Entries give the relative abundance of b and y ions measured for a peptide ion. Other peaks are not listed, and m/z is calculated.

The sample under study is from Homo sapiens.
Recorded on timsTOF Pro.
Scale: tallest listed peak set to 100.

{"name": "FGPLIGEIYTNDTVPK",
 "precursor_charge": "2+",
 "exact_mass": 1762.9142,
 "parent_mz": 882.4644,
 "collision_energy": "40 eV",
 "mz_array": [244.166,302.150,415.234,444.282,528.318,559.309,714.382,774.399,827.466,937.463,1050.547,1236.611,1320.647,1349.695],
 "intensity_array": [89,100,79,87,87,78,43,64,48,76,87,79,12,60],
 "ann": ["y2","b3","b4","y4","b5","y5","b7","y7","b8","y8","y9","y11","b12","y12"]}

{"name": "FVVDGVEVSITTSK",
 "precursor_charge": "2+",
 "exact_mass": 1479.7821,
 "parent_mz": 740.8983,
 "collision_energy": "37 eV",
 "mz_array": [234.145,247.144,335.193,436.240,461.239,518.261,549.324,636.356,735.425,746.372,864.467,963.536,1020.557,1135.584,1234.652],
 "intensity_array": [59,51,57,50,38,50,45,63,55,100,50,43,44,45,8],
 "ann": ["y2","b2","y3","y4","b4","b5","y5","y6","y7","b7","y8","y9","y10","y11","y12"]}